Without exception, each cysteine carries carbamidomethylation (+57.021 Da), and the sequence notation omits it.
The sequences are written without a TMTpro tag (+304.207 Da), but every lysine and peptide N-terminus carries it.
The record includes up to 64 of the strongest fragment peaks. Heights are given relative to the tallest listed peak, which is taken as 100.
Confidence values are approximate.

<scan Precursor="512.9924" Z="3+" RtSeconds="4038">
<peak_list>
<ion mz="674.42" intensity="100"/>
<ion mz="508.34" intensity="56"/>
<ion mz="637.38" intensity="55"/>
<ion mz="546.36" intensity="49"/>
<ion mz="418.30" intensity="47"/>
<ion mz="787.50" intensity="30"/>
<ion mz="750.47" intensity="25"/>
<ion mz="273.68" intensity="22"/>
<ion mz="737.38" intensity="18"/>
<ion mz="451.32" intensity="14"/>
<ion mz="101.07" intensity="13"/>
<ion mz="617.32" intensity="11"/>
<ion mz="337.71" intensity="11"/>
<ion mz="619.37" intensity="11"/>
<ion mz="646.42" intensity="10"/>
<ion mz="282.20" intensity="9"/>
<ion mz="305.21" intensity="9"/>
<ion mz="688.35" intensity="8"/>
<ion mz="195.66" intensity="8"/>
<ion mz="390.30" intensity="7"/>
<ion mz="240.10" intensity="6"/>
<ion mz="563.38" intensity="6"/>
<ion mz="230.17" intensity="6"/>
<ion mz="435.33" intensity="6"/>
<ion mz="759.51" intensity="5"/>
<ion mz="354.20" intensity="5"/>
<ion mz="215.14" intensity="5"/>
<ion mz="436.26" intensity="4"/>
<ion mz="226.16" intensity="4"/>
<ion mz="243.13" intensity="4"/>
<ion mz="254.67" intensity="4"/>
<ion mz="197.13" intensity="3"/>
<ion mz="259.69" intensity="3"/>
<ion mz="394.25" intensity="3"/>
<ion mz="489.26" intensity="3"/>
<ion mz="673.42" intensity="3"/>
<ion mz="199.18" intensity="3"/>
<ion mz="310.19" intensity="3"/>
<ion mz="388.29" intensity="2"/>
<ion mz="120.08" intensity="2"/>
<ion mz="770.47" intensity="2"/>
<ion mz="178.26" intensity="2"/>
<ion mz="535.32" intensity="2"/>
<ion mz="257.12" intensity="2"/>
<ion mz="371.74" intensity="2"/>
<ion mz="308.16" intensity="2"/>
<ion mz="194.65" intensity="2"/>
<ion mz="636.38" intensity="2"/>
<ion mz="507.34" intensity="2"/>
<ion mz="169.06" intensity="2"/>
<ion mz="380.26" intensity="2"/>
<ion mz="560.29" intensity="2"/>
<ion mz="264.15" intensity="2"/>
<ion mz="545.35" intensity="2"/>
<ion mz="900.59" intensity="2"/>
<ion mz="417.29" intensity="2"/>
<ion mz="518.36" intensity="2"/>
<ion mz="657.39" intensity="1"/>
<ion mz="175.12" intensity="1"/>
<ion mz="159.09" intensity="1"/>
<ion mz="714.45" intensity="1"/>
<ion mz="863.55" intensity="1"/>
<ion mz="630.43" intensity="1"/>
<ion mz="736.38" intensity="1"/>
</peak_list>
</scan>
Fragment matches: 451.32 is y1 +K; 226.16 is y1++; 508.34 is y2 +G; 254.67 is y2++; 637.38 is y3 +E; 750.47 is y4 +I; 863.55 is y5 +I; 418.30 is b1 +I; 546.36 is b2 +Q; 674.42 is b3 +Q; 787.50 is b4 +I; 900.59 is b5 +I; 619.37 is y3-H2O; 310.19 is y3-H2O++; 657.39 is b3-NH3; 770.47 is b4-NH3; 390.30 is a1; 518.36 is a2; 646.42 is a3; 759.51 is a4; 215.14 is int IE-CO; 243.13 is int IE; 257.12 is int QQ; 101.07 is Imm-Q; 305.21 is tag ion
Top hit: IQQIIEGK 99%
Mods: only the fixed ones; Chemical formula: C57[13C]14H123N13[15N]4O19; Precursor mass error: +1.4 ppm; Matched intensity: 73%; Bond coverage: 7 of 7; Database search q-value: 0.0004; Observed mass: 1535.955 Da; Stretches of unproven order: none

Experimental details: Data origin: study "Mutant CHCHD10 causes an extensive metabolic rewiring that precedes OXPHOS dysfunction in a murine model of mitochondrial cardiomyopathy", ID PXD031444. The biological material was derived from Mus musculus. Recorded for this sample: material: heart. The digest was prepared with trypsin. Instrument used: Orbitrap Fusion Lumos. Fragmentation used: HCD.